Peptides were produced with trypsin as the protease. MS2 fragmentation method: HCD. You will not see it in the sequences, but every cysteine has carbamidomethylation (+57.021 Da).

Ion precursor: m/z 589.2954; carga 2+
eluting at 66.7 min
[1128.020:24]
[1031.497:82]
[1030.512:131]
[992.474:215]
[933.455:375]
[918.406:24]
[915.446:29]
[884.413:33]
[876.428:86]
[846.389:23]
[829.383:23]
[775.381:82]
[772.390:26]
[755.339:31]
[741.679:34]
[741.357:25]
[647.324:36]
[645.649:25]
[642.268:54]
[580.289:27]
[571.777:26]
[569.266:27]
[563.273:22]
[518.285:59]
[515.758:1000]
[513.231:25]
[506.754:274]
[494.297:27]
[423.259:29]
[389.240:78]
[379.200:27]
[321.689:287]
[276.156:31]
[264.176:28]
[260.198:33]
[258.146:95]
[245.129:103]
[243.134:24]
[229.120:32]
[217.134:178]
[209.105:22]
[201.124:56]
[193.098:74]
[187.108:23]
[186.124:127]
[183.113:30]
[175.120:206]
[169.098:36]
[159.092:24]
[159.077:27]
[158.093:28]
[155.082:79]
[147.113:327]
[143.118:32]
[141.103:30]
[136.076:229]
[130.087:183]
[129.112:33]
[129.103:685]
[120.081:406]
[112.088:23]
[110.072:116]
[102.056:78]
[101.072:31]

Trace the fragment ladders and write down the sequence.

The precursor is at m/z 589.2954, its charge is 2+, and its neutral mass is 1176.576 Da.

The y ladder begins at 19.018 (water plus a proton) and is read from the C-terminus:
y1 147.113: +128.095 = K
y2 276.156: +129.043 = E
y3 389.240: +113.084 = L/I
y4 518.285: +129.045 = E
y5 647.324: +129.039 = E
y6 775.381: +128.057 = Q
y7 876.428: +101.047 = T
y8 933.455: +57.027 = G
y9 1030.512: +97.057 = P
MH+ minus the last y ion: 147.07 = F

The peptide FPGTQEELEK is the match, with a theoretical mass of 1176.566 Da. The steps do not tell L from I, so the letters chosen there are not shown by the ladders.

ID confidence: very high
Marked peaks:
147.113: y1 +K
276.156: y2 +E
389.240: y3 +L
518.285: y4 +E
647.324: y5 +E
775.381: y6 +Q
876.428: y7 +T
933.455: y8 +G
1030.512: y9 +P
515.758: y9++
245.129: b2 +FP
129.103: y1-H2O
130.087: y1-NH3
258.146: y2-H2O
915.446: y8-H2O
506.754: y9-H2O++
884.413: b8-H2O
217.134: a2
580.289: prec-H2O++
155.082: internal PG
159.077: internal GT
243.134: internal EL
513.231: internal PGTQE
101.072: immonium Q
102.056: immonium E
120.081: immonium F